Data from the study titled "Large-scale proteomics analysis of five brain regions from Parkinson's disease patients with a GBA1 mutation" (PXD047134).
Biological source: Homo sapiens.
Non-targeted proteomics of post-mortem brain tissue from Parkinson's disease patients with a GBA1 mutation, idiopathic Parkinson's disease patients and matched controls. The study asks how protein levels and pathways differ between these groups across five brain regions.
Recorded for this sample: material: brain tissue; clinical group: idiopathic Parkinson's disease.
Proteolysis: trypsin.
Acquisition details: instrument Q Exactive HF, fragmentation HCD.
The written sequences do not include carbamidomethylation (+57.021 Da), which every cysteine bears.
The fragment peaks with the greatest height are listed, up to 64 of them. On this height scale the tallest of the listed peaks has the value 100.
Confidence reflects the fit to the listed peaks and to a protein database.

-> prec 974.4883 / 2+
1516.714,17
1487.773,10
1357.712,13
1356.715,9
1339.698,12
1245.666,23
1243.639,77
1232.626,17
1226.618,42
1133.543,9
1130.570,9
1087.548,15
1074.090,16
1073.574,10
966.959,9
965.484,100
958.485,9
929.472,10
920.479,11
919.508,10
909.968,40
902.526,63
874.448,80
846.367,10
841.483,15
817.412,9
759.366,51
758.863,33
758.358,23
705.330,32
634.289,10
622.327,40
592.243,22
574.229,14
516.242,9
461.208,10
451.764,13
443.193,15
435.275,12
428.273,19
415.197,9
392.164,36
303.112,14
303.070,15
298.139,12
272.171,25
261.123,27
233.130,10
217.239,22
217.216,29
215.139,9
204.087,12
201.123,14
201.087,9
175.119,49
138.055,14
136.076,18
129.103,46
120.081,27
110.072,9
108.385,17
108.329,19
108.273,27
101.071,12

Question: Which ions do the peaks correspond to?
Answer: {"965.484": "precursor-H2O++", "874.448": "y14++", "1243.639": "y10", "902.526": "y7", "175.119": "y1", "1226.618": "y10-NH3", "622.327": "y10++", "909.968": "y15++", "392.164": "int(PYM)", "705.330": "b6", "261.123": "int(PY)", "120.081": "immonium F", "272.171": "y2", "592.243": "b5", "428.273": "y3", "136.076": "immonium Y", "443.193": "b4-H2O", "574.229": "b5-H2O", "1357.712": "y11 iso1", "1339.698": "y11-NH3", "298.139": "b3", "233.130": "int(PY-CO)", "461.208": "b4", "1487.773": "y12", "817.412": "y13-NH3++", "1356.715": "y11", "201.087": "b2"}

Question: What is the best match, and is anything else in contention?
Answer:
- EAPYMLPEDVFVERPR 99%